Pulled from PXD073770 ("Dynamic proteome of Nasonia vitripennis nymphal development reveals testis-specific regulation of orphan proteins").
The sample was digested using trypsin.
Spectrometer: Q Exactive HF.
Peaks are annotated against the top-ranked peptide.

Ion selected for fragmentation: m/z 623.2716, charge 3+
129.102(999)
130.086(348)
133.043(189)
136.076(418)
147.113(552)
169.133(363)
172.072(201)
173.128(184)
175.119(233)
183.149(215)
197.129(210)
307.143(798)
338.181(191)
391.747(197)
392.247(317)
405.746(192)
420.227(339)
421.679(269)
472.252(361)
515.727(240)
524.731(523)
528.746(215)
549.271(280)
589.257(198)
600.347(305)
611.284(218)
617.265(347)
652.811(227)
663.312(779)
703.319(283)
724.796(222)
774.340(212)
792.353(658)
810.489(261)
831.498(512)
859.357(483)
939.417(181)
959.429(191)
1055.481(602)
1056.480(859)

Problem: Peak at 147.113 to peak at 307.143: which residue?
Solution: The gap amounts to 160.030; the matching residue is cysteine (C) with carbamidomethylation at residue mass 160.031.

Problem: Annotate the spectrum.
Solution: 147.113 = y1 +K, 307.143 = y2 +C(cam), 420.227 = y3 +I, 549.271 = y4 +E, 663.312 = y5 +N, 792.353 = y6 +E, 939.417 = y7 +F, 421.679 = b7++, 724.796 = b12++, 129.102 = y1-H2O, 130.086 = y1-NH3, 774.340 = y6-H2O, 617.265 = precursor-H2O+++, 133.043 = C(cam) immonium

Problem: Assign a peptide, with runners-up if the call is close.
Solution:
1. (pyro)-QDDKKEDSFENEIC(cam)K - firm
Probable co-eluting peptide: RSLDKPLPVYNDEYR [z=3] - 175.119 = y1, 338.181 = y2, 472.252 = b4, 600.347 = b5, 859.357 = y6, 1055.481 = y8